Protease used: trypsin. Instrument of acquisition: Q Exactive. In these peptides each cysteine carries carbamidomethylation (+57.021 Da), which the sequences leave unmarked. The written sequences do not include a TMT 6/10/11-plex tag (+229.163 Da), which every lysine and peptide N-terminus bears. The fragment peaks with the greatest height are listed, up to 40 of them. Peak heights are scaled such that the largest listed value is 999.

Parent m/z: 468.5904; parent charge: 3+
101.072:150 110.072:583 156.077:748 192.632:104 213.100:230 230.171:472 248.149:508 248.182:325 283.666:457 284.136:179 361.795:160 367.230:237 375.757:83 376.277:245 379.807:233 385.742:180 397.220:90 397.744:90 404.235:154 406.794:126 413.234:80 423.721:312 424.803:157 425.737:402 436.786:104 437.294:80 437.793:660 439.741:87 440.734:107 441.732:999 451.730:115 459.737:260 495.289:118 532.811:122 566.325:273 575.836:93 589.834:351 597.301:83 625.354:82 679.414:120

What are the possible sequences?
HQALQAEIAGH (confident, 99%)

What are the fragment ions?
156.077 [y1] | 213.100 [y2] | 284.136 [y3] | 397.220 [y4] | 597.301 [y6] | 367.230 [b1] | 495.289 [b2] | 248.149 [b2++] | 566.325 [b3] | 283.666 [b3++] | 679.414 [b4] | 404.235 [b5++] | 101.072 [imm Q] | 110.072 [imm H] | 230.171 [whole tag]

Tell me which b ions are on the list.
b1, b2, b3, b4 and b5.

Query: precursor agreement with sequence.
Calc. m/z 468.5913, error -1.9 ppm.

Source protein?
Spectrin alpha chain, non-erythrocytic 1 (Sptan1, P16546), residues 826 to 836.